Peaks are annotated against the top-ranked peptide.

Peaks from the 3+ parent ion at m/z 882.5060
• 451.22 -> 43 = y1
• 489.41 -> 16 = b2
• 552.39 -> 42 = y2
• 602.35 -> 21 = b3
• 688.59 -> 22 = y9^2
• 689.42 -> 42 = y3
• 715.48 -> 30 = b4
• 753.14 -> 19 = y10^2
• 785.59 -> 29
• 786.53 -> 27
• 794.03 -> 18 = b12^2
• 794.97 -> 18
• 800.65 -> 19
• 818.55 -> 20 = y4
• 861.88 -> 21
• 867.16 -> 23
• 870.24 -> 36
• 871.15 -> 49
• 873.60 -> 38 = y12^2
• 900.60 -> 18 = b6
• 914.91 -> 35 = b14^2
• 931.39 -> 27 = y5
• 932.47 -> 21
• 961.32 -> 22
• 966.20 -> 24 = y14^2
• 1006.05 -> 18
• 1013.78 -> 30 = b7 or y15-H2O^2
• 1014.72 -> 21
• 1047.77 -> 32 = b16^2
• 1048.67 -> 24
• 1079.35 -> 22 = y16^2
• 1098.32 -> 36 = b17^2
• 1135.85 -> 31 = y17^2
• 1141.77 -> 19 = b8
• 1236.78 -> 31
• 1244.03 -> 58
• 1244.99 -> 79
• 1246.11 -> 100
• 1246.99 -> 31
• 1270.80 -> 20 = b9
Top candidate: (tmtpro)-AILLANLQESQTQLEHTK(tmtpro) [0.99]
Mods: a TMTpro tag on the N-terminus and a TMTpro tag on K18; Molecular formula: C104[13C]14H199N27[15N]4O36; Calculated monoisotopic mass: 2644.5045 Da; Bond coverage: 13 of 17; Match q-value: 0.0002; Protein's organism: Homo sapiens; Measured neutral mass: 2644.496 Da

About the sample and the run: Source species: Homo sapiens. Conditions of this sample: strain: HEK293A; material: cells; extract: streptavidin pulldown of biotinylated proteins; multiplexed conditions: Galphaq(Q209L)-TurboID, Galphaq(wild type)-TurboID, TurboID-CaaX control. The digest was prepared with trypsin. The instrument was Orbitrap Fusion, and the fragmentation method was CID. MS2 resolution: low (0.5 m/z tolerance).